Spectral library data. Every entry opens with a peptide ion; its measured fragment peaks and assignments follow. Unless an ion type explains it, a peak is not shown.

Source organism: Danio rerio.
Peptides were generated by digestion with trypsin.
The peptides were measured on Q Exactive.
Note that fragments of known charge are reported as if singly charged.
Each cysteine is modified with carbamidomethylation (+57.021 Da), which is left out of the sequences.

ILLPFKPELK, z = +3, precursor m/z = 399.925
```
[120.081 4] [Imm-F]
[129.102 24] [y1-H2O]
[130.086 7] [y1-NH3]
[147.113 11] [y1]
[183.149 3] [int. LP-CO]
[199.107 1] [int. PE-CO]
[199.180 49] [a2]
[211.143 2] [int. LP]
[217.133 14] [int. PF-CO]
[227.102 6] [int. PE]
[227.175 22] [b2]
[242.186 2] [y2-H2O]
[245.128 7] [int. PF]
[260.197 18] [y2]
[276.170 3] [int. FK]
[340.186 5] [int. PEL]
[373.221 5] [int. PFK]
[381.231 1] [y6^2]
[468.279 3] [y4-H2O]
[486.292 36] [y4]
[596.373 1] [y5-H2O]
[614.386 12] [y5]
[712.398 6] [int. PFKPEL]
[761.455 15] [y6]
[840.493 5] [y7-H2O]
[858.507 100] [y7]
```
P(correct): 99%

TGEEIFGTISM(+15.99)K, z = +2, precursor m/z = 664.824
```
[102.055 45] [Imm-E]
[120.081 70] [Imm-F]
[129.102 47] [y1-H2O]
[130.086 24] [y1-NH3]
[131.081 21] [a2]
[147.113 52] [y1]
[159.077 78] [b2]
[230.150 9] [y2-CH4SO]
[270.108 17] [b3-H2O]
[288.118 69] [b3]
[294.147 15] [y2]
[316.113 18] [int. GEE]
[317.182 21] [y3-CH4SO]
[381.180 51] [y3]
[389.167 8] [a4]
[399.150 23] [b4-H2O]
[417.161 77] [b4]
[502.250 12] [a5]
[530.247 10] [b5]
[588.331 48] [y6-CH4SO]
[595.307 8] [y5]
[652.331 53] [y6]
[735.401 81] [y7-CH4SO]
[781.380 9] [y7-H2O]
[799.400 100] [y7]
[848.481 24] [y8-CH4SO]
[912.488 31] [y8]
[1041.521 19] [y9]
```
P(correct): 99%

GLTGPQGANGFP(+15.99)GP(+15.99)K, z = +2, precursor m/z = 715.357
```
[101.071 14] [Imm-Q]
[120.081 8] [Imm-F]
[127.087 11] [int. GP-CO]
[129.066 3] [int. GA]
[129.102 6] [y1-H2O]
[130.087 3] [y1-NH3]
[143.118 24] [a2]
[147.113 6] [y1]
[155.081 9] [int. GP]
[159.076 5] [int. TG]
[171.076 6] [int. P(+15.99)G]
[171.113 20] [b2]
[197.128 5] [int. LT-H2O]
[215.139 3] [int. LT]
[226.119 18] [int. PQ]
[242.150 14] [y2-H2O]
[254.150 8] [b3-H2O]
[260.160 18] [y2]
[272.159 12] [b3]
[283.140 8] [int. GPQ]
[311.172 13] [b4-H2O]
[317.182 8] [y3]
[329.180 3] [b4]
[384.187 4] [int. TGPQ]
[412.219 15] [y4-H2O]
[430.229 100] [y4]
[494.237 4] [y10-NH3^2]
[577.290 4] [y5]
[634.320 13] [y6]
[748.360 22] [y7]
[819.398 12] [y8]
[859.395 4] [y9-NH3]
[876.418 59] [y9]
[987.446 5] [y10-NH3]
[1004.474 14] [y10]
[1084.502 14] [y11-NH3]
[1101.531 91] [y11]
[1141.515 3] [y12-NH3]
[1158.549 28] [y12]
[1241.584 9] [y13-H2O]
[1259.589 13] [y13]
```
P(correct): 90%